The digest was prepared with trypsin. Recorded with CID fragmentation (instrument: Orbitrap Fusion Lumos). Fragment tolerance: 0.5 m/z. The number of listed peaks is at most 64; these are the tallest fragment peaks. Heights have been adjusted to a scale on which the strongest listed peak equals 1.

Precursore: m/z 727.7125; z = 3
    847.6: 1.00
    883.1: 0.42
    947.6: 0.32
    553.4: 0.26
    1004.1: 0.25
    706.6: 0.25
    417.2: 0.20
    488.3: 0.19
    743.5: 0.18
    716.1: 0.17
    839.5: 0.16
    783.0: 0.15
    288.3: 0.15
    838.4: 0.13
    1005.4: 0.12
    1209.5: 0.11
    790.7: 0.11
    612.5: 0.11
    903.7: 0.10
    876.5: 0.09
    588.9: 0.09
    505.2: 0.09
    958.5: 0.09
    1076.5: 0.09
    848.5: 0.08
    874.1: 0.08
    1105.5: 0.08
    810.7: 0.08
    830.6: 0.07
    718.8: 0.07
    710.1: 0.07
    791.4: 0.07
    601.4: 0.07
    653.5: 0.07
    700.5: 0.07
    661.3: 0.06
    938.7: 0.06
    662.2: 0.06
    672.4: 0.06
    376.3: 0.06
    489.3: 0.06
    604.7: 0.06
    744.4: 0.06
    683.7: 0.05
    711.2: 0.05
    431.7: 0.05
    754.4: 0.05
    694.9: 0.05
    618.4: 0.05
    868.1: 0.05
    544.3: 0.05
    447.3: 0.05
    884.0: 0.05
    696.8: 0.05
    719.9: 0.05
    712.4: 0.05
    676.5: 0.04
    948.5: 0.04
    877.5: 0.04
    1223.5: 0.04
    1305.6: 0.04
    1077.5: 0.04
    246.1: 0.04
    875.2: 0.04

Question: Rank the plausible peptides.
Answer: [+229.1629]-LTDLASQM[+15.9949]AEM[+15.9949]QLAELR
Confidence: 0.99
Competing matches: nothing close

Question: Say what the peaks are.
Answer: {"288.3": "y(2)", "417.2": "y(3)", "488.3": "y(4)", "489.3": "y(4) 13C", "544.3": "b(8)-H2O²⁺", "553.4": "b(8)²⁺", "588.9": "b(9)²⁺", "601.4": "y(5)", "612.5": "y(10)²⁺", "653.5": "b(10)²⁺", "672.4": "b(4)", "676.5": "y(11)²⁺", "743.5": "b(5)", "744.4": "b(5) 13C", "790.7": "b(12)²⁺", "830.6": "b(6)", "838.4": "b(13)-H2O²⁺", "847.6": "b(13)²⁺", "876.5": "y(7)", "877.5": "y(7) 13C", "883.1": "b(14)²⁺", "947.6": "b(15)²⁺", "958.5": "b(7)", "1004.1": "b(16)²⁺", "1005.4": "y(8)", "1076.5": "y(9)", "1077.5": "y(9) 13C", "1105.5": "b(8)", "1223.5": "y(10)", "1305.6": "b(10)"}

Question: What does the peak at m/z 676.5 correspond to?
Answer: The ion y(11)²⁺ gives the peak at m/z 676.5; it corresponds to the last 11 residues (QMAEMQLAELR), charge 2+.

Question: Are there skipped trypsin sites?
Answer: None present.

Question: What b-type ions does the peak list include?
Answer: b4, b5, b6, b7, b8, b9, b10, b12, b13, b14, b15 and b16.

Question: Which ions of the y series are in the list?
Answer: y2, y3, y4, y5, y7, y8, y9, y10 and y11.